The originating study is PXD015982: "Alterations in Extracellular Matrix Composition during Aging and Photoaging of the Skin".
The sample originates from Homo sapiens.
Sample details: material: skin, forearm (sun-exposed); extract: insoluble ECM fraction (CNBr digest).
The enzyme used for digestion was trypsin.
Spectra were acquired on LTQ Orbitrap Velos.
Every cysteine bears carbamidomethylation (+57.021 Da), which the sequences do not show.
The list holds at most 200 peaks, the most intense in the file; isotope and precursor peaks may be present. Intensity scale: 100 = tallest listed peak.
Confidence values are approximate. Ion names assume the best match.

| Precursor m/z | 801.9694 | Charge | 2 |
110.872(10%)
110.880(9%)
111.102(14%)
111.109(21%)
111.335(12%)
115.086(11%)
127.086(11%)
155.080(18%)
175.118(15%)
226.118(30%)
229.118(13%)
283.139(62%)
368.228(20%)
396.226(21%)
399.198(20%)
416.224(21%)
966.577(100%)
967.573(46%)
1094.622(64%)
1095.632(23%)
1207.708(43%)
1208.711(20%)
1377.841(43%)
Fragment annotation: 127.086 internal PG-CO, 155.080 internal PG, 175.118 y(1), 226.118 b(2), 283.139 b(3), 368.228 a(4), 396.226 b(4), 399.198 y(4)-NH3, 416.224 y(4), 966.577 y(10), 967.573 y(10)+i, 1094.622 y(12), 1095.632 y(12)+i, 1207.708 y(13), 1208.711 y(13)+i
Match: PQGLLGAPGILGLPGSR (very likely)
Elemental formula: C72H123N21O20
Mass error: -0.7 ppm
Explained intensity: 79%
Bond coverage: 7 of 16
Protein's organism: Homo sapiens
Neutral mass: 1601.924 Da
Cleavage: one end was not made by the enzyme